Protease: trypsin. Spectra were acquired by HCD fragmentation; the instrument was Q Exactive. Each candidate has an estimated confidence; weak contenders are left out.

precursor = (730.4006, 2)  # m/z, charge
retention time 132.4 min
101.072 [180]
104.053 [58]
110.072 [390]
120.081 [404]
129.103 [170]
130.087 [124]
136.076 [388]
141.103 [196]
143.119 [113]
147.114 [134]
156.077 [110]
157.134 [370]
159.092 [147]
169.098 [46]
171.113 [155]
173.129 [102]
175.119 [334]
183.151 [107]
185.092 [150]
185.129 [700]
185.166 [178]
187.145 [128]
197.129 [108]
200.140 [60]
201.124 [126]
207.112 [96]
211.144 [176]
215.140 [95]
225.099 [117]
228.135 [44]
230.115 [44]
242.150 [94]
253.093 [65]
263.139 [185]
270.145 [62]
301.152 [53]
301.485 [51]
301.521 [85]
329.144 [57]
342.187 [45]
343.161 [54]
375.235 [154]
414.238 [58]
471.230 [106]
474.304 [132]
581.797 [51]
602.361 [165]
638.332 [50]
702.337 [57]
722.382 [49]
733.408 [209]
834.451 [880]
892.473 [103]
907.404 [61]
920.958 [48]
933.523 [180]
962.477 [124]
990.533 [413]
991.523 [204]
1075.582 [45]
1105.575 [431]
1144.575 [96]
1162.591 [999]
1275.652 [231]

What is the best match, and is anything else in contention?
* LALGDGVTMQVTVR (99%)

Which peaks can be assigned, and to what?
101.072	immonium Q
104.053	immonium M
143.119	internal-LG-28
157.134	a2
171.113	internal-LG
173.129	internal-VT-28
175.119	y1
185.129	b2
200.140	internal-QV-28
201.124	internal-VT
228.135	internal-QV
242.150	internal-ALG
329.144	internal-GDGV
343.161	internal-LGDG
375.235	y3
474.304	y4
581.797	y11^2
602.361	y5
638.332	y12^2
733.408	y6
834.451	y7
933.523	y8
990.533	y9
1105.575	y10
1144.575	y11-18
1162.591	y11